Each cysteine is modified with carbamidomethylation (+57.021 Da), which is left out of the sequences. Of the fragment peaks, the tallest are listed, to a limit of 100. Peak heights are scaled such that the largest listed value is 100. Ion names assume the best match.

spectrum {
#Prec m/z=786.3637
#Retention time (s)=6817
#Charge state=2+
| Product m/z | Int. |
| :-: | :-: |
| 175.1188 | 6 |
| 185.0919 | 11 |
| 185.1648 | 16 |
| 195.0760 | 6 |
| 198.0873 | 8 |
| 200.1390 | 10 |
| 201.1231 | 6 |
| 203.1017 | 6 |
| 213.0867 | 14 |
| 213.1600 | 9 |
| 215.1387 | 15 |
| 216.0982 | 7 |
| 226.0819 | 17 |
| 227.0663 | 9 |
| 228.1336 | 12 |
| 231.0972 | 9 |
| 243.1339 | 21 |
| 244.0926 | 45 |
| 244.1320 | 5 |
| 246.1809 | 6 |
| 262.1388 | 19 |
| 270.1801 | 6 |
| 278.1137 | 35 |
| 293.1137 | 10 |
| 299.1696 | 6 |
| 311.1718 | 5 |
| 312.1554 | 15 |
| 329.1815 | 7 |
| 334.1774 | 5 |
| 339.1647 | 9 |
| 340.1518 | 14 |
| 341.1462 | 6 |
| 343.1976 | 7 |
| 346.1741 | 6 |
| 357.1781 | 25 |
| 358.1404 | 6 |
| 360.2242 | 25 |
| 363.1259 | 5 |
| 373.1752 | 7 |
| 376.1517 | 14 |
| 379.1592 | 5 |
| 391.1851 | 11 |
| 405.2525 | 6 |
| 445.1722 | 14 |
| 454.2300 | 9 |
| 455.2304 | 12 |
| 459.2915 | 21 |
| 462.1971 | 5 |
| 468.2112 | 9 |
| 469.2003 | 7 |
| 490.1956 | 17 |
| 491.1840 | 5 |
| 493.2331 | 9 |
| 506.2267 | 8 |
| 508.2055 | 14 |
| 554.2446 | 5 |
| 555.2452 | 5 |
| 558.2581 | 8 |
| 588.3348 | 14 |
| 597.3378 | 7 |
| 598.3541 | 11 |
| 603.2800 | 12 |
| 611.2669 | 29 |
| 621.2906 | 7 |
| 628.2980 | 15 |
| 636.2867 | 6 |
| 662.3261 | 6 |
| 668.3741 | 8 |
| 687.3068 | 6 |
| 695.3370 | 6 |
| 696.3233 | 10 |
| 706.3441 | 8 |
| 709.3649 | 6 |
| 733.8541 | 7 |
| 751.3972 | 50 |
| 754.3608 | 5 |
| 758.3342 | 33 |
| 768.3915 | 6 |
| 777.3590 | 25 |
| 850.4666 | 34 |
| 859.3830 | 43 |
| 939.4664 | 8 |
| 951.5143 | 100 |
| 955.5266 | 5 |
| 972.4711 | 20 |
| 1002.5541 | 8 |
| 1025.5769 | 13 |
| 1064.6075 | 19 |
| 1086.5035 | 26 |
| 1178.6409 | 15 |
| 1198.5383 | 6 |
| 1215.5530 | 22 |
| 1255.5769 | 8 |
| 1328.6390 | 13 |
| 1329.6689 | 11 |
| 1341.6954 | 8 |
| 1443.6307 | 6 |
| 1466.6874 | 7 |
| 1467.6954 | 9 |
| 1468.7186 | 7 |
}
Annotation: b2 at 244.0926; y7 at 859.3830; y6 at 758.3342; y5 at 611.2669; y9 at 1086.5035; parent-H2O^2 at 777.3590; b3 at 357.1781; y10 at 1215.5530; y8 at 972.4711; y2 at 262.1388; b2-H2O at 226.0819; b3-NH3 at 340.1518; y11 at 1328.6390; y3 at 391.1851; b6-NH3 at 696.3233; b4-H2O at 468.2112; b3-H2O at 339.1647; b2-NH3 at 227.0663; y3-H2O at 373.1752; a3 at 329.1815; a2 at 216.0982; b6-H2O at 695.3370; y10-NH3 at 1198.5383; y2-H2O at 244.1320; y4 at 554.2446
Assignment: QDIENLTFGYEDK
Probability: 0.99
Theoretical neutral mass: 1570.7151 Da
Explained intensity: 32%
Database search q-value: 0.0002
Source protein: Phosphoenolpyruvate synthase (ppsA, O67899)
Species: Aquifex aeolicus
Observed mass: 1570.713 Da
Cleavage: one end was not made by the enzyme

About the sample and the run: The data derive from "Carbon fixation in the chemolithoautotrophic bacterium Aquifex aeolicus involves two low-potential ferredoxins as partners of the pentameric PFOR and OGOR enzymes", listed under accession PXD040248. The sample originates from Aquifex aeolicus. The sample: strain: VF5; material: cells; medium: SME mineral medium with thiosulfate under H2/CO2; time: late exponential phase; extract: total protein extract (5% SDS), S-Trap digestion. The peptides come from proteins digested with trypsin. Peptides were fragmented with HCD and the spectra were recorded on Q Exactive.